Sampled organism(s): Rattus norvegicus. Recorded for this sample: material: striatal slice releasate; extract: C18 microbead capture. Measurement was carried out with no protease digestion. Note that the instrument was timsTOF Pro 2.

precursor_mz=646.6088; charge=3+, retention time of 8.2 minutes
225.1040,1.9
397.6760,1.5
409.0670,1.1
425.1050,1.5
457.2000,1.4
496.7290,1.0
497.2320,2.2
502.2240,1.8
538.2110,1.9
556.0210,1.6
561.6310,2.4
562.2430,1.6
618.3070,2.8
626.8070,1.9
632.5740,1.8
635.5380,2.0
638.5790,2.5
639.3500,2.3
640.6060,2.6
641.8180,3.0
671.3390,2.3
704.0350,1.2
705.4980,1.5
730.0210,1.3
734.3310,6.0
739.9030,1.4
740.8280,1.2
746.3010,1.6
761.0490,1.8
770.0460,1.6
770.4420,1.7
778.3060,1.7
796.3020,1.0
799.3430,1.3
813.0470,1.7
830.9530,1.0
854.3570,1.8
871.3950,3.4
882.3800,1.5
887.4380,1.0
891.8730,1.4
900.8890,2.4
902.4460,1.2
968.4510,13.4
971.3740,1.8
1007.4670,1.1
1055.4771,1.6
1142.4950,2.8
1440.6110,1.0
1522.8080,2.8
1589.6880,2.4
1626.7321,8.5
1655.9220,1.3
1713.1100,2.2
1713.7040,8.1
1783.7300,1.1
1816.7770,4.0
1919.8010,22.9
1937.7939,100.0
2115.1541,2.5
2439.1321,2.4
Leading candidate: HSSPEEESSPHQRTSGEG (secure, 99%)
Molecular formula: C76H116N26O34
Monoisotopic mass: 1936.8147 Da
Mass error: -5.2 ppm
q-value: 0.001
Protein match: Protein phosphatase 1 regulatory subunit 1B (Ppp1r1b, Q6J4I0)
Residues: 44-61
Organism: Rattus norvegicus
Neutral mass: 1936.805 Da
Order not fixed by the main ion series: P4-E5, Q12-T14, S15-G18
Peak labels: 734.33 is y7 | 871.40 is y8 +H | 968.45 is y9 +P | 1055.48 is y10 +S | 1142.50 is y11 +S | 1626.73 is y15 | 1713.70 is y16 +S | 900.89 is y17^2+ +S | 225.10 is b2 +HS | 538.21 is b5 +SPE | 796.30 is b7 +EE | 1589.69 is b14 | 854.36 is y8-NH3 | 1783.73 is y17-NH3 | 891.87 is y17-H2O^2+ | 778.31 is b7-H2O | 640.61 is precursor-H2O^3+ | 1937.79 is precursor